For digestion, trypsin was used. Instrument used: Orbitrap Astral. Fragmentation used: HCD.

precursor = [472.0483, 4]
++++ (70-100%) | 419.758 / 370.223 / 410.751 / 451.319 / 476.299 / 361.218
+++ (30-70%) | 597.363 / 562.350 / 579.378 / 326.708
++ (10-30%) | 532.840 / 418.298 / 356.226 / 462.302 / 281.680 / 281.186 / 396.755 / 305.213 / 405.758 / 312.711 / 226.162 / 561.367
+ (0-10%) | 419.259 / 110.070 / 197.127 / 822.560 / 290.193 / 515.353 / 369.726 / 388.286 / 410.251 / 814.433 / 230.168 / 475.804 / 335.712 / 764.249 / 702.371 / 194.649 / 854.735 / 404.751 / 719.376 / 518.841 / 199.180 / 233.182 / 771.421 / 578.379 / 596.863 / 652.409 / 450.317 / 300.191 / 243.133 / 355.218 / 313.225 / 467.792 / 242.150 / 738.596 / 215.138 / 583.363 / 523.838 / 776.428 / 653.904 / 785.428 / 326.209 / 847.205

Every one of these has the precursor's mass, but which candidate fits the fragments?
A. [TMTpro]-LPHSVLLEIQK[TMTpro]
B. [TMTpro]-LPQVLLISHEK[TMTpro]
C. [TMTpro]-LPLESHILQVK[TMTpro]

A ([TMTpro]-LPHSVLLEIQK[TMTpro]).

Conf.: 99%
Fragment matches: 451.319 y1 +K[TMTpro], 226.162 y1^2+, 579.378 y2 +Q, 290.193 y2^2+, 467.792 y5^2+ +LEI, 418.298 b1 +[TMTpro]-L, 515.353 b2 +P, 652.409 b3 +H, 326.708 b3^2+, 370.223 b4^2+ +S, 419.758 b5^2+ +V, 476.299 b6^2+ +L, 532.840 b7^2+ +L, 597.363 b8^2+ +E, 653.904 b9^2+ +I, 561.367 y2-H2O, 562.350 y2-NH3, 281.680 y2-NH3^2+, 361.218 b4-H2O^2+, 410.751 b5-H2O^2+, 523.838 b7-H2O^2+, 215.138 internal LE-CO, 242.150 internal IQ, 243.133 internal LE, 300.191 internal SVL, 110.070 Imm-H, 305.213 whole tag